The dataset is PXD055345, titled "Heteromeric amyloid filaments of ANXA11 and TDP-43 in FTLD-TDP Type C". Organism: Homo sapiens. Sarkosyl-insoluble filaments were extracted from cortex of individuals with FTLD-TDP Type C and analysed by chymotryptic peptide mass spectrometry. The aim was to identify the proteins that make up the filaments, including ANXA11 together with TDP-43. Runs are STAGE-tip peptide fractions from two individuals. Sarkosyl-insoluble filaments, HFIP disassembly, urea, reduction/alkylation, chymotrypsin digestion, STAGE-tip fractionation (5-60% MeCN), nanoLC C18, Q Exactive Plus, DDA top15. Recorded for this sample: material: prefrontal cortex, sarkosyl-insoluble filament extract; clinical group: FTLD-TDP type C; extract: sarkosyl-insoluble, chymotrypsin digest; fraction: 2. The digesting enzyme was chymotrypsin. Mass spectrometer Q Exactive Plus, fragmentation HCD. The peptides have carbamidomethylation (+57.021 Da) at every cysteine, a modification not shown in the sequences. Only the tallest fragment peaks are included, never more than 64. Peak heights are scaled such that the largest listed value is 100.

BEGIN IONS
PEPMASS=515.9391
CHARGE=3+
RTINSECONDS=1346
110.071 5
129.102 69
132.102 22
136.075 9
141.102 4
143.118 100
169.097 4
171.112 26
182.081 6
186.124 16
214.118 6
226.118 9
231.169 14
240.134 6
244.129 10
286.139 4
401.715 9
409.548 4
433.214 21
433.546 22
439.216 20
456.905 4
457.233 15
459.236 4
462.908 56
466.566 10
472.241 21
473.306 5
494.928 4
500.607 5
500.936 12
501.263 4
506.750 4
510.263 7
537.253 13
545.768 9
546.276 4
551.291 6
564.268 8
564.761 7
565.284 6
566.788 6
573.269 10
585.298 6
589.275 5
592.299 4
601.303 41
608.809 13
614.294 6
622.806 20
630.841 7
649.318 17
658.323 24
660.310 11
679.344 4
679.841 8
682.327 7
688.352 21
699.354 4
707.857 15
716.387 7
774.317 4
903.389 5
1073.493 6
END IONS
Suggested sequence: GLDKKGCAGGEKNVL
Assignment confidence: 99%
Mods: only the fixed ones
Molecular formula: C64H112N20O22S
Calculated mass: 1544.7981 Da
Error: -1.7 ppm
Share of listed intensity explained: 46%
Bonds covered: 8 of 14
Organism: Homo sapiens
Observed mass: 1544.795 Da
Residues whose order the peaks leave open: G1-L2, K5-A8, G9-E11
What each peak is: y1 at 132.102, y2 at 231.169, y4 at 473.306, y7 at 716.387, y11^2+ at 566.788, y12^2+ at 630.841, y13^2+ at 688.352, y13^3+ at 459.236, b2 at 171.112, b3 at 286.139, b11 at 1073.493, b11^2+ at 537.253, b12^2+ at 601.303, b13^2+ at 658.323, b14^2+ at 707.857, y13-18^2+ at 679.344, y13-17^2+ at 679.841, b12-18^2+ at 592.299, b13-18^2+ at 649.318, a2 at 143.118, p-17^3+ at 510.263, internal-KG at 186.124, internal-NV at 214.118, internal-DK at 244.129